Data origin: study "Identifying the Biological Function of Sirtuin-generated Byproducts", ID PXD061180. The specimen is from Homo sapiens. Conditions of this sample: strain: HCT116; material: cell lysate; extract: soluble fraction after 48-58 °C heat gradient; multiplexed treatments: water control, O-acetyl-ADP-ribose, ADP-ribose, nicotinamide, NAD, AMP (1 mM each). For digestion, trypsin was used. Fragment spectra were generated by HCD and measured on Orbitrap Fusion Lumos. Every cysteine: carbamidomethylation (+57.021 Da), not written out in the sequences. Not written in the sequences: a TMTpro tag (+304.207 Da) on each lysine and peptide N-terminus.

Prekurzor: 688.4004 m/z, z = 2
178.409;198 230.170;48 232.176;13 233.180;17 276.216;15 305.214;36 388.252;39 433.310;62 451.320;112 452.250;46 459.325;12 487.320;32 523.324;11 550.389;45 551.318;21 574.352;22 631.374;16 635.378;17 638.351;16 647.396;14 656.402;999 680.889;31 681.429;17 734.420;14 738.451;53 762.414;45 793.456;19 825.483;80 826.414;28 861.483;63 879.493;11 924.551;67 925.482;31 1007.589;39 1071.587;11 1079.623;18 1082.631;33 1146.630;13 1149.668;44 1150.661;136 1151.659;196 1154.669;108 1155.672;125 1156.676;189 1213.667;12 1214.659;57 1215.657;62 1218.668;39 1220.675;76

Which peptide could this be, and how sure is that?
- M(ox)VSGMVK	near certain, 99%

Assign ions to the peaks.
656.402 [precursor-64^2+]; 451.320 [y1]; 825.483 [y5]; 924.551 [y6]; 861.483 [b6-64]; 433.310 [y1-18]; 738.451 [y4]; 452.250 [b1]; 762.414 [b5-64]; 550.389 [y2]; 305.214 [whole tag]; 487.320 [b2-64]; 925.482 [b6]; 826.414 [b5]; 574.352 [b3-64]; 551.318 [b2]; 681.429 [y3]; 631.374 [b4-64]; 638.351 [b3]; 523.324 [a2]